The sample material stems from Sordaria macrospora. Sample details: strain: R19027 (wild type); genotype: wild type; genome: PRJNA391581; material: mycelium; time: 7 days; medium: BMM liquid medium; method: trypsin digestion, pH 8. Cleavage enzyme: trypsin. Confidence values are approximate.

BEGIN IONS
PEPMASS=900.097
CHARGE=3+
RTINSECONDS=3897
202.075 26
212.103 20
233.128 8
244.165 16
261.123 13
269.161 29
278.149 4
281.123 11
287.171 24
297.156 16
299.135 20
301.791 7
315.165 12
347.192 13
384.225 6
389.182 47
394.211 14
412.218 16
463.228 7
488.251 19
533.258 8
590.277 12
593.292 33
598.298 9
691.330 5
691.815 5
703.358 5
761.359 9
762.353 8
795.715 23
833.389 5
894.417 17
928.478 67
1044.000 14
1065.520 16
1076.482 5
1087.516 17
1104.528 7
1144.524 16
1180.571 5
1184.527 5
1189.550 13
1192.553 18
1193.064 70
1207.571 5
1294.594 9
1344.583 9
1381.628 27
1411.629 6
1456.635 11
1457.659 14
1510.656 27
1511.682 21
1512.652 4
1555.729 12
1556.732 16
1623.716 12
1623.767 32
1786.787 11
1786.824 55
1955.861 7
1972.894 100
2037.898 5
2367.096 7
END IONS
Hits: {"GGSLPNSLWYIESNDHPQLGADAEK": 0.99}
Modified residues: none
Chemical formula: C118H176N32O41
Theoretical neutral mass: 2697.2671 Da
Intensity explained: 53%
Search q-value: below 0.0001
Source protein: dolichyl-phosphate-mannose--protein mannosyltransferase (SMACR_06805, A0A8S8ZM15)
Location: 539-563
Species: Sordaria macrospora
Neutral mass: 2697.269 Da
Order not fixed by the main ion series: G1-L4, N6-L8, P17-Q18, A21-D22, A23-K25
Peaks accounted for:
- 212.10: int. PN
- 281.12: int. PNS-H2O
- 287.17: a4
- 297.16: b4-H2O
- 299.14: int. PNS
- 315.17: b4
- 347.19: y3
- 384.23: a5
- 394.21: b5-H2O
- 412.22: b5
- 533.26: y5
- 590.28: y6
- 598.30: int. PNSLW
- 691.33: y13++
- 703.36: y7
- 761.36: int. PNSLWY
- 894.42: prec-NH3+++
- 928.48: y9
- 1065.52: y10
- 1180.57: y11
- 1192.55: y21++
- 1294.59: y12
- 1381.63: y13
- 1510.66: y14
- 1623.77: y15
- 1786.82: y16
- 1955.86: y17-NH3
- 1972.89: y17
- 2367.10: y21-NH3